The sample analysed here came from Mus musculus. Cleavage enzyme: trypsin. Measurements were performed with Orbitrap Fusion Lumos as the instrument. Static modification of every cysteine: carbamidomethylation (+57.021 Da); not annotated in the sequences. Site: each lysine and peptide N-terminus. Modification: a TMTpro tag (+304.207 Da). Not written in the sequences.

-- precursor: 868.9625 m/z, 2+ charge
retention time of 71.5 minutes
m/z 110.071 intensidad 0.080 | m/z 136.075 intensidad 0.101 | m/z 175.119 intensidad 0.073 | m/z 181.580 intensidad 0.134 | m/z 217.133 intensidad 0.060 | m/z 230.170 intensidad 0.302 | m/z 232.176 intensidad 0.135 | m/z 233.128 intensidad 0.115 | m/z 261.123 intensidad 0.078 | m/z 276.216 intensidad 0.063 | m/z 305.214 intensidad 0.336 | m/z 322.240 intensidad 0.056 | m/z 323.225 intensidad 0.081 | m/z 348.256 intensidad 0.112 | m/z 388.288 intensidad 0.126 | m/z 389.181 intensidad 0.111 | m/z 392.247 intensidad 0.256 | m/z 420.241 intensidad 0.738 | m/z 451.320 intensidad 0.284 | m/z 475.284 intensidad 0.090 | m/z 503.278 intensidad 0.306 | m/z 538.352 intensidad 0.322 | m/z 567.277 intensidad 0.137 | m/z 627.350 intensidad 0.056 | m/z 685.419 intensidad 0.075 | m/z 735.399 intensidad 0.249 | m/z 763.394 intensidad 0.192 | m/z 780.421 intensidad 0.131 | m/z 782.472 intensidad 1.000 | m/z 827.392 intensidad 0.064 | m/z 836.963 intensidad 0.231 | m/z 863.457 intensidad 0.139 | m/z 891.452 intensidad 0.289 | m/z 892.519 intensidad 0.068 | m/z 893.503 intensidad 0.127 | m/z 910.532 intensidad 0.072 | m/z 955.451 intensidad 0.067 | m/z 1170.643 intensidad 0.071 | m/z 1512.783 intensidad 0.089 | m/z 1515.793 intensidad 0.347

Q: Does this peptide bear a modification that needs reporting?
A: Yes, it is modified: oxidation on M2.

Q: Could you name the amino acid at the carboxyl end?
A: Lysine (K)

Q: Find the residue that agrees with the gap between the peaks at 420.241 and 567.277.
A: The observed gap, 147.036, agrees with the residue mass of methionine (M) with oxidation, 147.035.

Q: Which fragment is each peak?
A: y1 451.320, y2 538.352, y3 685.419, y4 782.472, y5 910.532, y7 1170.643, b1 420.241, b2 567.277, b4 827.392, b5 955.451, y5-H2O 892.519, y5-NH3 893.503, b2-CH4SO 503.278, b4-CH4SO 763.394, b5-CH4SO 891.452, a1 392.247, precursor-CH4SO++ 836.963, internal PY-CO 233.128, internal PY 261.123, internal PYQ 389.181, Imm-Y 136.075, intact tag 305.214

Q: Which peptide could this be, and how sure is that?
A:
1) DM(ox)PYQPFSK [99%]

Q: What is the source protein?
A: Eukaryotic translation initiation factor 3 subunit D (Eif3d, O70194), residues 27 to 35.

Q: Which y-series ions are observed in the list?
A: y1, y2, y3, y4, y5 and y7.